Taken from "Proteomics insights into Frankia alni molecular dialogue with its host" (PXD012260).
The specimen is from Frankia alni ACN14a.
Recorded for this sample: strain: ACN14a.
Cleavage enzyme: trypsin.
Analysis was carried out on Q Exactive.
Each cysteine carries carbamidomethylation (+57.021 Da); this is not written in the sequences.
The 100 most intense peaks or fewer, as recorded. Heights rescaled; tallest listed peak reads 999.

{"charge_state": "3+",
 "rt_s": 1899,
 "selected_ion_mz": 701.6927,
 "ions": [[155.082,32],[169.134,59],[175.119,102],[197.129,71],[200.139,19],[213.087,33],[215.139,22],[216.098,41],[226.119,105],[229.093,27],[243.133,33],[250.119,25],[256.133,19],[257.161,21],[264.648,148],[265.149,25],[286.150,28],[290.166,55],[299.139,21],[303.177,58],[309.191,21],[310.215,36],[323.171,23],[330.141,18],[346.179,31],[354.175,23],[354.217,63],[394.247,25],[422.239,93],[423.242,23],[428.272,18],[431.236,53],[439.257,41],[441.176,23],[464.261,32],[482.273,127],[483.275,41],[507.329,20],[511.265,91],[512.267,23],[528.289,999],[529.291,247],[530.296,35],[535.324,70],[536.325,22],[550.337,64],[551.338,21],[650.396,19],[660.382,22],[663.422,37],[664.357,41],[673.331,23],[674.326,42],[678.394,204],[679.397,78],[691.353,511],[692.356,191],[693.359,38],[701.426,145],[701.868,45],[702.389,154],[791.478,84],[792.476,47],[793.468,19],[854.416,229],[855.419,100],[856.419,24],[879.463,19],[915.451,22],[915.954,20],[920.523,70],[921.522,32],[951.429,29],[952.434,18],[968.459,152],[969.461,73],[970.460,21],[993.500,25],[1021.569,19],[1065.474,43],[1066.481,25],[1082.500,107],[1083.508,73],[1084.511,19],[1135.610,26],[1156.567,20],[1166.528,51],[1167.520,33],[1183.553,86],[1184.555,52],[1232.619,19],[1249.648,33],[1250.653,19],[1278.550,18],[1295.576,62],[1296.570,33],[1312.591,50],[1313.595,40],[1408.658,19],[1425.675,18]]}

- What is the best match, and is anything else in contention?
  GAKPGAPVIETNNYYPQQR (high, 99%)

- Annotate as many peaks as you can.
  155.08,PG internal
169.13,PV-CO internal
175.12,y1
197.13,PV internal
200.14,AK internal
215.14,IE-CO internal
216.10,TN internal
226.12,PQ internal
229.09,NN internal
243.13,IE internal
256.13,y4-NH3²⁺
257.16,b3
264.65,y4²⁺
265.15,y4²⁺ isotope
286.15,y2-NH3
290.17,b7²⁺
303.18,y2
310.22,PVI internal
323.17,PGAP internal
330.14,TNN internal
346.18,y5²⁺
354.18,PQQ internal
354.22,b4
422.24,PGAPV internal
423.24,PGAPV internal isotope
431.24,y3
439.26,PVIE internal
441.18,NYY internal
464.26,b6-H2O
482.27,b6
483.28,b6 isotope
511.27,y4-NH3
512.27,y4-NH3 isotope
528.29,y4
529.29,y4 isotope
530.30,y4 2nd isotope
535.32,PGAPVI internal
536.33,PGAPVI internal isotope
650.40,a8
660.38,b8-H2O
674.33,y5-NH3
678.39,b8
679.40,b8 isotope
691.35,y5
692.36,y5 isotope
693.36,y5 2nd isotope
791.48,b9
792.48,b9 isotope
854.42,y6
855.42,y6 isotope
856.42,y6 2nd isotope
915.45,y16-NH3²⁺
915.95,y16-NH3²⁺ isotope
920.52,b10
921.52,b10 isotope
951.43,y7-NH3
952.43,y7-NH3 isotope
968.46,y7
969.46,y7 isotope
970.46,y7 2nd isotope
1021.57,b11
1065.47,y8-NH3
1066.48,y8-NH3 isotope
1082.50,y8
1083.51,y8 isotope
1084.51,y8 2nd isotope
1135.61,b12
1166.53,y9-NH3
1183.55,y9
1184.56,y9 isotope
1232.62,b13-NH3
1249.65,b13
1250.65,b13 isotope
1295.58,y10-NH3
1296.57,y10-NH3 isotope
1312.59,y10
1313.60,y10 isotope
1408.66,y11-NH3
1425.68,y11

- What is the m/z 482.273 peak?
  mz=482.273; ion=b6; description=the first 6 residues (GAKPGA), charge 1+